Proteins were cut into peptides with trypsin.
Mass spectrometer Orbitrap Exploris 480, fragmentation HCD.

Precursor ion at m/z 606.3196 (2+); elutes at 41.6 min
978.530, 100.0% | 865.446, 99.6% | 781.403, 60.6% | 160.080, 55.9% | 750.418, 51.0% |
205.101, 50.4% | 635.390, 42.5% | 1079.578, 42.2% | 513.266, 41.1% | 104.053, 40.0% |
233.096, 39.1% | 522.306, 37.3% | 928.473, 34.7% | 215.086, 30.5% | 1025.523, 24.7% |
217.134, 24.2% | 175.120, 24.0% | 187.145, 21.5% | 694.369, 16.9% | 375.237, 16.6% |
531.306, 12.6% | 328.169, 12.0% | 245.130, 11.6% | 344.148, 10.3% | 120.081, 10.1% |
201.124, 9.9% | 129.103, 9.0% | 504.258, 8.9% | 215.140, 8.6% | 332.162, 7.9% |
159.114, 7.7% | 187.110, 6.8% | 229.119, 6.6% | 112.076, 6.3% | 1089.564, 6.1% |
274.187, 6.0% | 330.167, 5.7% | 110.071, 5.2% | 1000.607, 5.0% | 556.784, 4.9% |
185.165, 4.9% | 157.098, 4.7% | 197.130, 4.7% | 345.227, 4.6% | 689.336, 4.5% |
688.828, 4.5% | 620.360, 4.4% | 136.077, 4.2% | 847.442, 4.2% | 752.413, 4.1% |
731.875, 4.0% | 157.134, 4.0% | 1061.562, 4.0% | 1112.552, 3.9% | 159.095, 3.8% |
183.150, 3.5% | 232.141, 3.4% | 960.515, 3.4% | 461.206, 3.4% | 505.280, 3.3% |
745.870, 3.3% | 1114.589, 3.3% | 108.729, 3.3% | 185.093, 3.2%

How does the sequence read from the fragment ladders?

Precursor (2+) at m/z 606.3196: neutral mass 1210.625 Da.

For the y series, read from the C-terminus and start from water plus a proton (19.018):
y1 175.120: +156.102 = R
y2 232.141: +57.021 = G
y3 345.227: +113.086 = L/I
y4 531.306: +186.079 = W
y5 694.369: +163.063 = Y
y6 781.403: +87.034 = S
y7 928.473: +147.070 = F
y8 1025.523: +97.050 = P
y9 1112.552: +87.029 = S
The whole peptide (MH+) lies 99.08 above the last y ion, matching V

Spectrum assigned to VSPFSYWLGR (calc. 1210.613 Da). The masses do not tell L from I, so that choice is not read from the ladders.

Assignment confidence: secure
Labelled peaks: 175.120 -> y1 | 232.141 -> y2 | 345.227 -> y3 | 531.306 -> y4 | 694.369 -> y5 | 781.403 -> y6 | 928.473 -> y7 | 1025.523 -> y8 | 513.266 -> y8^2 | 1112.552 -> y9 | 556.784 -> y9^2 | 187.110 -> b2 | 504.258 -> y8-H2O^2 | 159.114 -> a2 | 332.162 -> int(SPF) | 120.081 -> immonium F | 136.077 -> immonium Y | 159.095 -> immonium W
Likely interfering peptide: MTLDDLFTVR (2+, m/z 605.81): 233.096 -> b2 | 274.187 -> y2 | 375.237 -> y3 | 461.206 -> b4 | 522.306 -> y4 | 635.390 -> y5 | 750.418 -> y6 | 865.446 -> y7 | 978.530 -> y8 | 1079.578 -> y9